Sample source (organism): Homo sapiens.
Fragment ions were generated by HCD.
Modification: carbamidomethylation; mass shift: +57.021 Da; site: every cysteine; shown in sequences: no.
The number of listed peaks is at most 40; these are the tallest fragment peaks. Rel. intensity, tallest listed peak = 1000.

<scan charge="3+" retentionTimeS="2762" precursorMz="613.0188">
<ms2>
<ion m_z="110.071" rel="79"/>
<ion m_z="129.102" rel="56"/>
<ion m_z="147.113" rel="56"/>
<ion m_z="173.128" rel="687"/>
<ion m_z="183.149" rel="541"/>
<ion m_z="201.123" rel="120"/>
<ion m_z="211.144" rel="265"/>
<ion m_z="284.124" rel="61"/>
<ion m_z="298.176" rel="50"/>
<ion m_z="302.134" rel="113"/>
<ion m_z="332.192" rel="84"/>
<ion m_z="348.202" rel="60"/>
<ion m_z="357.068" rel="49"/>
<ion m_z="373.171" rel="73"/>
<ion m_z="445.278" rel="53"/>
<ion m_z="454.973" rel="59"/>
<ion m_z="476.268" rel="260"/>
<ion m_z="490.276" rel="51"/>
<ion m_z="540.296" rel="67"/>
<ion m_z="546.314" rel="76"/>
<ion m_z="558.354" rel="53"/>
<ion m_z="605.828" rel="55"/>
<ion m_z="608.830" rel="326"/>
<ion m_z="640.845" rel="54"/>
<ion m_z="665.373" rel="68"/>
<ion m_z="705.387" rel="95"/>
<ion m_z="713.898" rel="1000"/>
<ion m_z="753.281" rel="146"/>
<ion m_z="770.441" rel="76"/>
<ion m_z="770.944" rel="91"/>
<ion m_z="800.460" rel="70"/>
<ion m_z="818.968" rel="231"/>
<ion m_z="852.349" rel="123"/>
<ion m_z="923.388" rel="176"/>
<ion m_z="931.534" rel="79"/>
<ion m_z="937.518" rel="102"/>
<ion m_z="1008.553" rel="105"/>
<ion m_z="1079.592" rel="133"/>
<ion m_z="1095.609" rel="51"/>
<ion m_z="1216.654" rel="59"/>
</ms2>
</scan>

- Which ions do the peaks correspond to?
  147.113 y1, 332.192 y3, 445.278 y4, 558.354 y5, 800.460 y7, 937.518 y8, 1008.553 y9, 1079.592 y10, 540.296 y10++, 1216.654 y11, 608.830 y11++, 665.373 y12++, 713.898 y13++, 770.441 y14++, 818.968 y15++, 546.314 y15+++, 201.123 b2, 298.176 b3, 129.102 y1-H2O, 705.387 y13-NH3++, 173.128 a2, 183.149 int LP-CO, 211.144 int LP, 348.202 int PLH, 490.276 int PLHAA, 110.071 immonium H, 770.944 y14++ isotope

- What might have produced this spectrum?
  #1 SLPLPLHAAHNQLLNAK (0.99)